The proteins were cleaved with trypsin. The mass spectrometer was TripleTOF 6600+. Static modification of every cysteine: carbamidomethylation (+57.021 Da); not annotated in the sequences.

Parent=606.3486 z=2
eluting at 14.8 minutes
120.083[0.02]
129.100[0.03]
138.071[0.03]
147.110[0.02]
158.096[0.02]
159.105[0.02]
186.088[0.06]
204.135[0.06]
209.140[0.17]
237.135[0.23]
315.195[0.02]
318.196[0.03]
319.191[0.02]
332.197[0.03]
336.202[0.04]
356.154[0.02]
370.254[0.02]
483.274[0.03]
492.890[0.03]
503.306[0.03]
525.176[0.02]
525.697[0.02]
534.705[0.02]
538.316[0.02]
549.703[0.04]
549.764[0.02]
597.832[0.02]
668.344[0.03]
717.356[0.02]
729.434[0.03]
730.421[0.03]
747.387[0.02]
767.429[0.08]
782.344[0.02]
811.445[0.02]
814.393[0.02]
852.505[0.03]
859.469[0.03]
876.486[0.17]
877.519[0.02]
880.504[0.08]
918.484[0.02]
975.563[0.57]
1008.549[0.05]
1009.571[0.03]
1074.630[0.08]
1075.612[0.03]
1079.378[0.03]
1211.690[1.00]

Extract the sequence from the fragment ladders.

From precursor m/z 606.3486 and charge 2+, the neutral mass comes to 1210.683 Da.

y ladder, read from the C-terminal end, beginning with water plus a proton (19.018):
y2 204.135: +185.117 = a gap that fits G + K (order open)
y3 332.197: +128.062 = Q
y 729.434: +397.237 = an unresolved gap
y 876.486: +147.052 = F
y 975.563: +99.077 = V
y 1074.630: +99.067 = V
From the end of the y ladder to the whole peptide (MH+): 137.06 = H

Here is the b series, read from the N-terminus and starting from a proton (1.007):
b2 237.135: +236.128 = a gap that fits H + V (order open)
b3 336.202: +99.067 = V
b4 483.274: +147.072 = F
b6 668.344: +185.070 = a gap that fits A + N, or G + Q (order open)
b7 767.429: +99.085 = V
b8 880.504: +113.075 = L/I
b9 1008.549: +128.045 = Q
Subtracting water and the last b ion from MH+: 185.13 = a gap that fits G + K (order open)

These steps get as far as HVVF<gap 185.070>VLQ<gap 185.117>, leaving the gaps open. I and L are not distinguished.

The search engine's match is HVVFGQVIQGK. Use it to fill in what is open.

185.070: GQ, 185.080 by calculation
185.117: GK, 185.116 by calculation
The peptide's calculated mass is 1210.682 Da.

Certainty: 0.99
Matched peaks: 1211.690 prec+, 975.563 y9+, 237.135 b2+, 209.140 a2+, 876.486 y8+, 1074.630 y10+, 880.504 b8+, 767.429 b7+, 186.088 internal GQ, 204.135 y2+, 1008.549 b9+, 336.202 b3+, 332.197 y3+, 483.274 b4+, 729.434 y7+, 318.196 b3-H2O+, 668.344 b6+, 852.505 a8+, 859.469 y8-NH3+, 120.083 imm. F, 597.832 prec-NH3++